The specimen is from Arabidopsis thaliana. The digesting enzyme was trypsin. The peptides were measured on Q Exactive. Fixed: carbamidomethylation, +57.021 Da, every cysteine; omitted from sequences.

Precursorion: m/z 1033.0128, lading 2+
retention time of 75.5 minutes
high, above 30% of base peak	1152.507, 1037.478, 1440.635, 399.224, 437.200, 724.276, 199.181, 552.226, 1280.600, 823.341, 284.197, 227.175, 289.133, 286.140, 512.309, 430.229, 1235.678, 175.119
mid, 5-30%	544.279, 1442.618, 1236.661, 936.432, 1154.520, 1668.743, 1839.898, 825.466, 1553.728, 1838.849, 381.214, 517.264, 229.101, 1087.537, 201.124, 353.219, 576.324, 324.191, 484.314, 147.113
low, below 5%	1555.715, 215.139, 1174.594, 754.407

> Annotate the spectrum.
y1 +R at 175.119; y3 +MM at 437.200; y4 +D at 552.226; y6 +GD at 724.276; y7 +V at 823.341; y8 +I at 936.432; y9 +T at 1037.478; y10 +D at 1152.507; y11 +K at 1280.600; y12 +C at 1440.635; y13 +I at 1553.728; y14 +D at 1668.743; y16 +GL at 1838.849; b2 +IL at 227.175; b3 +G at 284.197; b5 +LD at 512.309; y2-NH3 at 289.133; a2 at 199.181; a5 at 484.314; internal-TI at 215.139; internal-GLD at 286.140; internal-LGLD at 399.224

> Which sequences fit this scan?
ILGLDICKDTIVGDDMMR 0.99

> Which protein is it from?
ABC transporter G family member 35 (ABCG35, Q7PC86), residues 322 to 339; it is shared, with other genes numbering 5.